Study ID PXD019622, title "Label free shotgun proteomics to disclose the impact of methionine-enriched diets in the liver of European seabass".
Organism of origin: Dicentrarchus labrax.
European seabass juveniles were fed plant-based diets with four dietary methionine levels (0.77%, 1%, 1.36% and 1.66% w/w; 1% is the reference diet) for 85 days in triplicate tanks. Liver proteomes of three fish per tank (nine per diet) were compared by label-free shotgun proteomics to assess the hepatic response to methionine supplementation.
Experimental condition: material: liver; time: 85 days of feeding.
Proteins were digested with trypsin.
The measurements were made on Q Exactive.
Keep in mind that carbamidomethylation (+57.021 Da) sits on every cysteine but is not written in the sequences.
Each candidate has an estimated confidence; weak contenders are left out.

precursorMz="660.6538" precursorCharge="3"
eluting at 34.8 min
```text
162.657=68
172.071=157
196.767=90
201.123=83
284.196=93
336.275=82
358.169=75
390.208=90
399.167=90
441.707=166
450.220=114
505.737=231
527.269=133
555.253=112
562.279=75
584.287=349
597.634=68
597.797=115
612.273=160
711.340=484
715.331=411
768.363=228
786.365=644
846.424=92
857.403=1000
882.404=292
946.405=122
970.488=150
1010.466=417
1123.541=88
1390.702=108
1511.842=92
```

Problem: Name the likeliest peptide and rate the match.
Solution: RPGEDGVGNQLAAMGHQSR
Estimated confidence: very strong, 99%

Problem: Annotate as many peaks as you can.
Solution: 390.208 (y3 +QSR), 527.269 (y4 +H), 584.287 (y5 +G), 715.331 (y6 +M), 358.169 (y6²⁺), 786.365 (y7 +A), 857.403 (y8 +A), 970.488 (y9 +L), 555.253 (b5), 612.273 (b6 +G), 711.340 (b7 +V), 768.363 (b8 +G), 882.404 (b9 +N), 441.707 (b9²⁺), 1010.466 (b10 +Q), 505.737 (b10²⁺), 1123.541 (b11 +L), 562.279 (b11²⁺), 597.797 (b12²⁺ +A), 172.071 (internal GN)

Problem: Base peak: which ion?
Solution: The annotation at m/z 857.403 is y8, which stands for the last 8 residues (AAMGHQSR), charge 1+.

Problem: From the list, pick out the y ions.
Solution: y3, y4, y5, y6, y7, y8 and y9.

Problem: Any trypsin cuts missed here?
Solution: Zero missed sites.